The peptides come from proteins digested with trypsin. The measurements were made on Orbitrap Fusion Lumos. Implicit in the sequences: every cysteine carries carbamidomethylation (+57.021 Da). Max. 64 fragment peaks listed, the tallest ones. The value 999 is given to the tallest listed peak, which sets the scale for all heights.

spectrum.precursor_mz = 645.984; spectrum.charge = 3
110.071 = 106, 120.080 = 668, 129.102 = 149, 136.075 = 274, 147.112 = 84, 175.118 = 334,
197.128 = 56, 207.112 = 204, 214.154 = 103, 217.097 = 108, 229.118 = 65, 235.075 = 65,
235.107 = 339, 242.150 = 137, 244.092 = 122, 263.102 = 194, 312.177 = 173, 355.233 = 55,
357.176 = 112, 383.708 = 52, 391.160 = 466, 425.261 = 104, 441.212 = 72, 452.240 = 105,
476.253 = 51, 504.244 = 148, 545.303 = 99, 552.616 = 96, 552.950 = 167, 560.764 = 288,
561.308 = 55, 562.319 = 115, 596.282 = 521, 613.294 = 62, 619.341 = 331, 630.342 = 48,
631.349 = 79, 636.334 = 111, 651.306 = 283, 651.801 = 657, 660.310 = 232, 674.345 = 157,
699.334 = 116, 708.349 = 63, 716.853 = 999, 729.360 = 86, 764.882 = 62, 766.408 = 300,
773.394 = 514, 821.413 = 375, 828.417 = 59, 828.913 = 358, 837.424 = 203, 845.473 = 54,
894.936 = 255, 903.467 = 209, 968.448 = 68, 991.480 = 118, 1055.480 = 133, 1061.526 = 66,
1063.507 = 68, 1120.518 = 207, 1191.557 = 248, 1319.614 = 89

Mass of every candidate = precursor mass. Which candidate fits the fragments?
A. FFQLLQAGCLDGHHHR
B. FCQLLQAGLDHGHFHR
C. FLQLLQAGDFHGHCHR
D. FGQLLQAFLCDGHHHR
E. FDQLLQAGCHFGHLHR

E

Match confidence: almost certain, 99%
Assigned peaks: 110.071: Imm-H, 120.080: Imm-F, 175.118: y1, 214.154: internal-QL-CO, 235.107: a2, 242.150: internal-QL, 244.092: internal-DQ, 263.102: b2, 312.177: y2, 355.233: internal-QLL, 357.176: internal-DQL, 383.708: y6++, 391.160: b3, 425.261: y3, 452.240: y7++, 476.253: a4, 504.244: b4, 560.764: y9++, 562.319: y4, 596.282: y10++, 619.341: y5, 651.801: y11-NH3++, 660.310: y11++, 716.853: y12++, 764.882: y13-NH3++, 766.408: y6, 773.394: y13++, 828.913: y14-NH3++, 837.424: y14++, 894.936: y15++, 903.467: y7, 1063.507: y8, 1120.518: y9, 1191.557: y10, 1319.614: y11